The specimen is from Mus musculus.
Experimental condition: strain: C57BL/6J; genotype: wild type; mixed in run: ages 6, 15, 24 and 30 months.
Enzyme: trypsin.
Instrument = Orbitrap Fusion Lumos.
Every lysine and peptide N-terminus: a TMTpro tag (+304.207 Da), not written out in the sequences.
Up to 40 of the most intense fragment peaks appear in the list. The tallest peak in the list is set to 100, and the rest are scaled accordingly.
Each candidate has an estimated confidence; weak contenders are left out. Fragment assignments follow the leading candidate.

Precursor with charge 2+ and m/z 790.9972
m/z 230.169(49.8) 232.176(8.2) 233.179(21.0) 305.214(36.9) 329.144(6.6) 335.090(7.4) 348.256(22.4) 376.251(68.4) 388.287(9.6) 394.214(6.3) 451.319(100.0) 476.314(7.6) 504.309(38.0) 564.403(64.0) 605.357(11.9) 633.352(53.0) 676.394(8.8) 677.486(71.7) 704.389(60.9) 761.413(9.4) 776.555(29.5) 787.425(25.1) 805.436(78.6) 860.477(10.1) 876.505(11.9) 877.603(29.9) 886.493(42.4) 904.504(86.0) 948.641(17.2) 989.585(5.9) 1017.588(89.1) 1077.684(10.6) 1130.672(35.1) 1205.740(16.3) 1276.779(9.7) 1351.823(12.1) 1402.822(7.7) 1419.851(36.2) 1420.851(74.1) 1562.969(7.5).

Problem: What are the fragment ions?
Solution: 451.319 y1, 564.403 y2, 677.486 y3, 776.555 y4, 877.603 y5, 948.641 y6, 1077.684 y7, 1205.740 y8, 376.251 b1, 504.309 b2, 633.352 b3, 704.389 b4, 805.436 b5, 904.504 b6, 1017.588 b7, 1130.672 b8, 787.425 b5-H2O, 886.493 b6-H2O, 348.256 a1, 476.314 a2, 605.357 a3, 676.394 a4, 876.505 a6, 329.144 internal-QEA, 305.214 intact tag

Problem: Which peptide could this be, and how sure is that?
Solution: AQEATVLLK [0.99]